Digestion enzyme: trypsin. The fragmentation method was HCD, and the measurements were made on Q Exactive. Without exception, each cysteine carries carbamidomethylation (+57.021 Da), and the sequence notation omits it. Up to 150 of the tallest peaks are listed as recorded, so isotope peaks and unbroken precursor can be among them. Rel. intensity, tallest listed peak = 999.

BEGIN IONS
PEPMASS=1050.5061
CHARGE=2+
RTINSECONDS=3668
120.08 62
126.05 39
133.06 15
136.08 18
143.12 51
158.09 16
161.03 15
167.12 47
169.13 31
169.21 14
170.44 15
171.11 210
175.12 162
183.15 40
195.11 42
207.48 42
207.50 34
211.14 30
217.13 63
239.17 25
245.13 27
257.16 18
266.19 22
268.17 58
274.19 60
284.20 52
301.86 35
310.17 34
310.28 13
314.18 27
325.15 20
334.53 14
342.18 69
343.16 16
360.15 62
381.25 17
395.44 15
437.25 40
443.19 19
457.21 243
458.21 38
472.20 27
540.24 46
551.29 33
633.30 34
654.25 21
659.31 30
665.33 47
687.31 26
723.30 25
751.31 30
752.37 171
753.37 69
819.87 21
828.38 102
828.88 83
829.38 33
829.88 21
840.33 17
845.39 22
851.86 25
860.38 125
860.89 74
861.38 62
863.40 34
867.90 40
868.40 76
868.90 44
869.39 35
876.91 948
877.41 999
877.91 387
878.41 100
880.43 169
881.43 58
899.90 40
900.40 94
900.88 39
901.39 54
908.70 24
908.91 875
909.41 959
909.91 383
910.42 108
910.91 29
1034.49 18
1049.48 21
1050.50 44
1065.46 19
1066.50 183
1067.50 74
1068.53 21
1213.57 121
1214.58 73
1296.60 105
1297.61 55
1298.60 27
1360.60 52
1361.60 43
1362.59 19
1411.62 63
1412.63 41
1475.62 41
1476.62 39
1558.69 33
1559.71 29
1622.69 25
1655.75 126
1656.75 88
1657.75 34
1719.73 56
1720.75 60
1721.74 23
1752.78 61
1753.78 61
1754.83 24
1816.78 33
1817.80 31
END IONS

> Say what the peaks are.
175.12 → y1 +R
274.19 → y2 +V
437.25 → y3 +Y
551.29 → y4 +N
665.33 → y5 +N
752.37 → y6 +S
880.43 → y7 +Q
1066.50 → y8 +W
1213.57 → y9 +F
1360.60 → y10 +M[+15.9949]
1475.62 → y11 +D
1622.69 → y12 +F
1719.73 → y13 +P
860.38 → y13²⁺
908.91 → y14²⁺ +P
171.11 → b2 +VA
284.20 → b3 +L
381.25 → b4 +P
1034.49 → b9
158.09 → y1-NH3
257.16 → y2-NH3
863.40 → y7-NH3
1296.60 → y10-CH4SO
1558.69 → y12-CH4SO
1655.75 → y13-CH4SO
828.38 → y13-CH4SO²⁺
851.86 → y13-NH3²⁺
876.91 → y14-CH4SO²⁺
899.90 → y14-H2O²⁺
900.40 → y14-NH3²⁺
266.19 → b3-H2O
143.12 → a2
1050.50 → precursor²⁺
167.12 → internal PP-CO
183.15 → internal LP-CO
195.11 → internal PP
211.14 → internal LP
217.13 → internal PF-CO
245.13 → internal PF
342.18 → internal PPF
360.15 → internal PFD
457.21 → internal PPFD
654.25 → internal PFDM[+15.9949]F
751.31 → internal PPFDM[+15.9949]F
840.33 → internal PFDM[+15.9949]FW
120.08 → imm(F)
136.08 → imm(Y)
458.21 → internal PPFD iso1
753.37 → y6 iso1
828.88 → y13-CH4SO²⁺ iso1
829.38 → y13-CH4SO²⁺ iso2
829.88 → y13-CH4SO²⁺ iso3
877.41 → y14-CH4SO²⁺ iso1
877.91 → y14-CH4SO²⁺ iso2
878.41 → y14-CH4SO²⁺ iso3
881.43 → y7 iso1
909.41 → y14²⁺ iso1
909.91 → y14²⁺ iso2
1067.50 → y8 iso1
1214.58 → y9 iso1
1297.61 → y10-CH4SO iso1
1361.60 → y10 iso1
1476.62 → y11 iso1
1656.75 → y13-CH4SO iso1
1657.75 → y13-CH4SO iso2

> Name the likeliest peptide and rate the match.
VALPPFDM[+15.9949]FWQSNNYVR
Estimated probability: 0.99
Close rivals: none

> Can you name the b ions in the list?
b2, b3, b4 and b9.

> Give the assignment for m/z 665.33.
m/z 665.33 represents y5, namely the last 5 residues (NNYVR), charge 1+.

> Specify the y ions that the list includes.
y1, y2, y3, y4, y5, y6, y7, y8, y9, y10, y11, y12, y13 and y14.